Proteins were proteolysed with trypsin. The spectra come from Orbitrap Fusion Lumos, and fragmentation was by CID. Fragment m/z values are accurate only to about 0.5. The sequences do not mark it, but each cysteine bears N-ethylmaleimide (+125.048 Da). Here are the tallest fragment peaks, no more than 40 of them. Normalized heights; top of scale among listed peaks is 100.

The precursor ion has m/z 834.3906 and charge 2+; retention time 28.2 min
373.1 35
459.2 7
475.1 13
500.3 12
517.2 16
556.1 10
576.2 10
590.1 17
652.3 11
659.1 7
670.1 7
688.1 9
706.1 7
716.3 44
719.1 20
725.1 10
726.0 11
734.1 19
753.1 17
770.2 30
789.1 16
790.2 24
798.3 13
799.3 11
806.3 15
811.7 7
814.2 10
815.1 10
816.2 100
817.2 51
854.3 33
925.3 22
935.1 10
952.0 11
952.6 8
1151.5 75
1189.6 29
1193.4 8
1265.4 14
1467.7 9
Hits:
- VTSDNPEATYDTLNK, probability 0.99
PTMs: none | Calculated monoisotopic mass: 1666.7686 Da | Explained intensity: 37% | Bond coverage: 8 of 14 | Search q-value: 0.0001 | Residues the ladder does not order: V1-T2, S3-D4, P6-E7, T12-K15
Matched peaks:
- y4, 475.1
- b5-NH3, 500.3
- b5, 517.2
- y10++, 576.2
- y5, 590.1
- b7-H2O, 725.1
- b7-NH3, 726.0
- y13++, 734.1
- y6, 753.1
- b8, 814.2
- y7, 854.3
- y8, 925.3
- y10, 1151.5
- b11, 1193.4
- y11, 1265.4
- y13, 1467.7